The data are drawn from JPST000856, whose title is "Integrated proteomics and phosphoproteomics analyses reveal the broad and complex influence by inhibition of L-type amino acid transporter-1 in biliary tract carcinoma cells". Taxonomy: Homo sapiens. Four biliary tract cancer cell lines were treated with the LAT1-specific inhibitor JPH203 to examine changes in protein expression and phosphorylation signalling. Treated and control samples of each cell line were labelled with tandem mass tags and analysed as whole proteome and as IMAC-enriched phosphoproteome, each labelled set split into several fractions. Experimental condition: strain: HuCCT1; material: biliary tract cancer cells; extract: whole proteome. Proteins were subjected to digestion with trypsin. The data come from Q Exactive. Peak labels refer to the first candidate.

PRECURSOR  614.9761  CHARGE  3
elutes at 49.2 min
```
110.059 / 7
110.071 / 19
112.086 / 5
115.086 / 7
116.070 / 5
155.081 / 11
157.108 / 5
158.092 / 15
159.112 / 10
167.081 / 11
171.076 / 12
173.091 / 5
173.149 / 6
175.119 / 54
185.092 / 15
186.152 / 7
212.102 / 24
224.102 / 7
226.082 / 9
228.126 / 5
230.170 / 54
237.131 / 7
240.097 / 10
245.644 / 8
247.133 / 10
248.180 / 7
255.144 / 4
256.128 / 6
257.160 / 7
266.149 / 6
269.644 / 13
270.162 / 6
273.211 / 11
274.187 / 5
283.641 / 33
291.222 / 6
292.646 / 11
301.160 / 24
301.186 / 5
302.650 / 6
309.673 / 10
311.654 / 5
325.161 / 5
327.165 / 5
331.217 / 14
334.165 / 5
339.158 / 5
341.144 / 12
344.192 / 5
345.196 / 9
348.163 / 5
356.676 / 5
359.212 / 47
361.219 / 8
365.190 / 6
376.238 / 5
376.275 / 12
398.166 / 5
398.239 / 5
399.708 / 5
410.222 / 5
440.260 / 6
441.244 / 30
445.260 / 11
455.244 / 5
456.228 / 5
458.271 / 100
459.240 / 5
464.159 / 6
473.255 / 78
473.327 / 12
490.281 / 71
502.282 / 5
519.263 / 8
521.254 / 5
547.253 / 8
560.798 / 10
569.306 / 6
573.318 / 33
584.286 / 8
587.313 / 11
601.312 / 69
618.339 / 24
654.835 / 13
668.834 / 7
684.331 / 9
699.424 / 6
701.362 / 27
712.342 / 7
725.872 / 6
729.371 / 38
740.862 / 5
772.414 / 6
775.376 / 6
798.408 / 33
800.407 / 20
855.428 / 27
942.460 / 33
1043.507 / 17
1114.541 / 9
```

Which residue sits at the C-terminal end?
R (arginine).

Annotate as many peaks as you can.
458.271 → y(4)
473.255 → b(2)
601.312 → b(3)
175.119 → y(1)
230.170 → whole tag
359.212 → b(1)
729.371 → b(4)
573.318 → a(3)
798.408 → y(7)
942.460 → y(9)
441.244 → y(4)-NH3
855.428 → y(8)
701.362 → y(6)
212.102 → int. PN
800.407 → b(5)
1043.507 → y(10)
158.092 → y(1)-NH3
185.092 → int. PS
331.217 → a(1)
341.144 → int. PNQ[+0.9840]
445.260 → a(2)
167.081 → int. PS-H2O
155.081 → int. GP
587.313 → y(5)
684.331 → y(6)-NH3
1114.541 → y(11)
584.286 → b(3)-NH3
361.219 → y(3)
712.342 → b(4)-NH3
257.160 → y(2)-NH3
569.306 → y(5)-H2O
440.260 → y(4)-H2O
772.414 → a(5)
456.228 → b(2)-NH3
398.166 → int. GPNQ[+0.9840]
399.708 → y(7)++
112.086 → Imm-R-NH3
157.108 → y(1)-H2O
344.192 → y(3)-NH3
455.244 → b(2)-H2O
274.187 → y(2)
173.091 → int. AT

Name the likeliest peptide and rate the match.
[+229.1629]-ENQQATSGPNQ[+0.9840]PSVR
Reliability: very likely, 95%
Other possibilities: [+229.1629]-ENQQATSGPN[+0.9840]QPSVR [long shot, 5%]
The site of the modification is ambiguous.

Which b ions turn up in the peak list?
b1, b2, b3, b4 and b5.

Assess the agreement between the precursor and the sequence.
We calculate m/z 614.9763, so the error is -0.3 ppm.

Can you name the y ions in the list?
y1, y2, y3, y4, y5, y6, y7, y8, y9, y10 and y11.